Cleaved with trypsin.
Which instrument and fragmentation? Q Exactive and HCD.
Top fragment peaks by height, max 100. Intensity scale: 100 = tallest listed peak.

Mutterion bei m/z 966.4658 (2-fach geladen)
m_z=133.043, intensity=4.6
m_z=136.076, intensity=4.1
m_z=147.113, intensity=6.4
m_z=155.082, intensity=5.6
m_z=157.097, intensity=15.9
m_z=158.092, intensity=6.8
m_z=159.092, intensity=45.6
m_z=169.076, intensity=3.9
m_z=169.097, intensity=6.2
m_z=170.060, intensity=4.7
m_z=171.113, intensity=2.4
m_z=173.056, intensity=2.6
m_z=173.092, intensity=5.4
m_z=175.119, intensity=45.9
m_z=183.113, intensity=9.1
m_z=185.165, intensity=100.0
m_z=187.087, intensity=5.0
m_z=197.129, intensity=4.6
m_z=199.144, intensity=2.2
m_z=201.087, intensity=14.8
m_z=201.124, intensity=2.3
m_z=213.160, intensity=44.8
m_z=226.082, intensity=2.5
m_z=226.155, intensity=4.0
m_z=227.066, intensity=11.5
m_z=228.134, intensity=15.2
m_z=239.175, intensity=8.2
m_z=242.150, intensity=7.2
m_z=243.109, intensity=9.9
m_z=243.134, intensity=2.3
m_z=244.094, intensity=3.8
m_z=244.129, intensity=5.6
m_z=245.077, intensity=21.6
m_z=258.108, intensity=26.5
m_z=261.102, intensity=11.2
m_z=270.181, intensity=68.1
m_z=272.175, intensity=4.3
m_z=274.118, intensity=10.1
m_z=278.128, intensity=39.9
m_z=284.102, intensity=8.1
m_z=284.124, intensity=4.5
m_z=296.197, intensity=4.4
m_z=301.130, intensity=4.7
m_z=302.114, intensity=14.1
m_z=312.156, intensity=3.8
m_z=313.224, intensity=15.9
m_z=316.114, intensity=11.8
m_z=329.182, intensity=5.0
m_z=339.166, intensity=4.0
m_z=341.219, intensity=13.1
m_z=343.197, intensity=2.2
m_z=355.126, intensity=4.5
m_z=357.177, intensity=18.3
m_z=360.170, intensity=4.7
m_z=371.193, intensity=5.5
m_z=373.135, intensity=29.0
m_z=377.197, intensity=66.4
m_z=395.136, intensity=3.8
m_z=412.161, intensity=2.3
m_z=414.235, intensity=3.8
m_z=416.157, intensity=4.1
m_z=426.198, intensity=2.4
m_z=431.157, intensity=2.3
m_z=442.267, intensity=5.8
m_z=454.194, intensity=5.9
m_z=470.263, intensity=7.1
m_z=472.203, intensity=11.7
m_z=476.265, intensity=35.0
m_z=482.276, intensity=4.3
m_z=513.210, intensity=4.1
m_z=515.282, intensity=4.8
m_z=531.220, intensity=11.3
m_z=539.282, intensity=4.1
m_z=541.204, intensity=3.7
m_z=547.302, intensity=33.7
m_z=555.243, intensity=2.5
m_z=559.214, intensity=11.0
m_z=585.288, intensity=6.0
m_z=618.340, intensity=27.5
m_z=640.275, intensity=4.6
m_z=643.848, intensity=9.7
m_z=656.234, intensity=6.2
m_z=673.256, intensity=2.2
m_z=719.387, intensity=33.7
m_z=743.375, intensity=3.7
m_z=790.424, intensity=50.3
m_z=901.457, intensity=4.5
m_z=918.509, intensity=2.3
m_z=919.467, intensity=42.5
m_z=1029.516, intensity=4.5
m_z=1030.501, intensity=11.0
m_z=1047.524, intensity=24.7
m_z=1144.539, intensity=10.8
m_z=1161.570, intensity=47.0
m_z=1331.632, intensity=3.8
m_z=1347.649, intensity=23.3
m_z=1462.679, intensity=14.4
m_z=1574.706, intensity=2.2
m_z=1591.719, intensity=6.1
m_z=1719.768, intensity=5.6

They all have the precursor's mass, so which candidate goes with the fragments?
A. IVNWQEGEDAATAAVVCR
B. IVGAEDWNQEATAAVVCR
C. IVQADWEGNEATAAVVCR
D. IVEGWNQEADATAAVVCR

Best fit: B
Counting the matched b and y ions gives 10 for A, 20 for B, 13 for C and 11 for D.

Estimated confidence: very strong
Peak labels: internal AT-H2O = 155.082, internal VG = 157.097, y1-NH3 = 158.092, Imm-W = 159.092, internal AV = 171.113, internal AT = 173.092, y1 = 175.119, a2 = 185.165, internal VV = 199.144, internal AE = 201.087, b2 = 213.160, internal ED-H2O = 227.066, internal VGA = 228.134, internal AAV = 242.150, internal NQ = 243.109, internal ATA = 244.129, internal ED = 245.077, internal QE = 258.108, y2-NH3 = 261.102, b3 = 270.181, internal DW-CO = 274.118, y2 = 278.128, internal WN = 301.130, internal DW = 302.114, a4 = 313.224, internal AED = 316.114, b4 = 341.219, internal TAAV = 343.197, internal VGAE = 357.177, y3-NH3 = 360.170, internal GAED = 373.135, y3 = 377.197, internal DWN = 416.157, internal EDW = 431.157, a5 = 442.267, b5 = 470.263, y4 = 476.265, y5 = 547.302, b6 = 585.288, y6 = 618.340, y7 = 719.387, y8 = 790.424, y9-H2O = 901.457, y9 = 919.467, y10-H2O = 1029.516, y10-NH3 = 1030.501, y10 = 1047.524, y11-NH3 = 1144.539, y11 = 1161.570, y12 = 1347.649, y13 = 1462.679, y14 = 1591.719, y16 = 1719.768